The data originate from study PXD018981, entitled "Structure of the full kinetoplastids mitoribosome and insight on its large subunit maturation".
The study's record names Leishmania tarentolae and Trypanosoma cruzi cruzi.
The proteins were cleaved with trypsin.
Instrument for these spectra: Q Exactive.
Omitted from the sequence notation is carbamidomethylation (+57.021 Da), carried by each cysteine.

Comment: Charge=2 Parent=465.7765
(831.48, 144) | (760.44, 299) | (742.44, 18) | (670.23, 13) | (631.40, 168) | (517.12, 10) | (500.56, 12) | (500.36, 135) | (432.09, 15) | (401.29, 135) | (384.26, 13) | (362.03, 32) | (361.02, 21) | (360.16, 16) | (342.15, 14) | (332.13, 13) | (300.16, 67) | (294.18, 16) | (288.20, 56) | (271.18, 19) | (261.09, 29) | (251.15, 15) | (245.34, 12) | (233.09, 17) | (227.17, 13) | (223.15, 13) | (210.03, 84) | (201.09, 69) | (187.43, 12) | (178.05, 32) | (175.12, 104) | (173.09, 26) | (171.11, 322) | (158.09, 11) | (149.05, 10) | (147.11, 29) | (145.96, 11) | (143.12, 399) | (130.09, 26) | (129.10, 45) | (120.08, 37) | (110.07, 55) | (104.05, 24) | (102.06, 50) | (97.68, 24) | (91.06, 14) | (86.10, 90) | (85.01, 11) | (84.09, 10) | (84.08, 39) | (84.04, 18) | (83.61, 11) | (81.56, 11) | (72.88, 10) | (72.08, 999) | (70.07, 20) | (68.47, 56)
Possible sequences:
1) VAEMVLLR, 99%
Modifications: none
Formula: C41H75N11O11S
Calculated mass: 929.5368 Da
Precursor error: +1.7 ppm
Order not fixed by the main ion series: none
Ions assigned:
- y1, 175.12
- y2, 288.20
- y3, 401.29
- y4, 500.36
- y5, 631.40
- y6, 760.44
- y7, 831.48
- b2, 171.11
- b3, 300.16
- y1-NH3, 158.09
- y2-NH3, 271.18
- y3-NH3, 384.26
- y6-H2O, 742.44
- a2, 143.12
- int AE-CO, 173.09
- int AE, 201.09
- int LL, 227.17
- int EM-CO, 233.09
- int EM, 261.09
- int AEM, 332.13
- int EMV-H2O, 342.15
- int EMV, 360.16
- V immonium, 72.08
- E-H2O immonium, 84.04
- L/I immonium, 86.10
- E immonium, 102.06
- M immonium, 104.05